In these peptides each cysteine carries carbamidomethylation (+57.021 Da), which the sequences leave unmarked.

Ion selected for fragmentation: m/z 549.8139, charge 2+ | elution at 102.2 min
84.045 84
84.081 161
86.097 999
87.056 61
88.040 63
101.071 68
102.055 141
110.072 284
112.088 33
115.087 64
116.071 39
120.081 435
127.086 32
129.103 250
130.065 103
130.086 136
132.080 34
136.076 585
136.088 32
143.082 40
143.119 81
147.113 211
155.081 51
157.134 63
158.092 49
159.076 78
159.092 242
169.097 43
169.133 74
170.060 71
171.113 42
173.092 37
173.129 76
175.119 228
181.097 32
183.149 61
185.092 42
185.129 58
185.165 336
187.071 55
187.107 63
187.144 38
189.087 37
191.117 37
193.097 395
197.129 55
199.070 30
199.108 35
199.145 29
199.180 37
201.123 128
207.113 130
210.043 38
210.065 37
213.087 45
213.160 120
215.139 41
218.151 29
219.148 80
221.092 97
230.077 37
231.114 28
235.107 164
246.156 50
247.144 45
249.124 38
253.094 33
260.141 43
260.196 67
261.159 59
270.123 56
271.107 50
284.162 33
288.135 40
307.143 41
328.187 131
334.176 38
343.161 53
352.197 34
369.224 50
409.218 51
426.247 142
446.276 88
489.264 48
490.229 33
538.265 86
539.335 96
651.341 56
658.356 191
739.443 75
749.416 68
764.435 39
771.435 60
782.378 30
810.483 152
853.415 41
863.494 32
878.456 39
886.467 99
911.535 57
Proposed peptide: WTASIIGPPR picked at isotope +1 (moderate)
Assigned peaks: L/I immonium (86.097); R-NH3 immonium (112.088); y1-NH3 (158.092); W immonium (159.092); y1 (175.119); a2 (260.141); b2-H2O (270.123); b2 (288.135); y3-NH3 (352.197); y3 (369.224); y4-NH3 (409.218); y4 (426.247); y5 (539.335); y7 (739.443); y8 (810.483); y9 (911.535)
Likely co-fragmented peptide: LVDLPDSALR [z=2] - b2 (213.160); b3 (328.187); y4 (446.276); y6 (658.356); y7 (771.435); y8 (886.467)

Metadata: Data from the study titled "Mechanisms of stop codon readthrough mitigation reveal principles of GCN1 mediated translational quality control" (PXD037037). The study covers Caenorhabditis elegans and Homo sapiens. The protease used was trypsin. Fragmentation by HCD; spectra measured on Q Exactive HF.